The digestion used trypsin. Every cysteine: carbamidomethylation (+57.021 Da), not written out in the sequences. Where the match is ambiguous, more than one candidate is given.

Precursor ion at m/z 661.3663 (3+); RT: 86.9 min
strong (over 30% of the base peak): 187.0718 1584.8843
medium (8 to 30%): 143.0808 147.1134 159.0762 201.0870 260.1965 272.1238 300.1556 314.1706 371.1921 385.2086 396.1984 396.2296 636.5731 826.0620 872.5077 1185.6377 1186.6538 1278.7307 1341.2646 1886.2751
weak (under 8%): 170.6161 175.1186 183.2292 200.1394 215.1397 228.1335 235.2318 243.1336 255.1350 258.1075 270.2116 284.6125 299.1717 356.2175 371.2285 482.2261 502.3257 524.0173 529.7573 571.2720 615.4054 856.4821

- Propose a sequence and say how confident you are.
  DALAAELLNAQQELLELK (prob. 99%)

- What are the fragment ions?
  {"187.0718": "b(2)", "300.1556": "b(3)", "159.0762": "a(2)", "260.1965": "y(2)", "872.5077": "y(7)", "147.1134": "y(1)", "371.1921": "b(4)", "272.1238": "int AAE", "314.1706": "int AEL", "1185.6377": "y(10)", "385.2086": "int LAAE", "299.1717": "int LNA", "502.3257": "y(4)", "615.4054": "y(5)", "356.2175": "int ELL", "571.2720": "b(6)", "371.2285": "y(3)-H2O"}

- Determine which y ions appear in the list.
  y1, y2, y4, y5, y7 and y10.

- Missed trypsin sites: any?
  No.

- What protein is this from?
  Putative rab6-interacting protein 2 (ERC protein 1) (A0A3Q0KGI4), residues 458 to 475 (not unique: other genes encoding it, 1).

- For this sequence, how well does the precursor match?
  Calculated m/z 661.3650 implies an error of +2.0 ppm.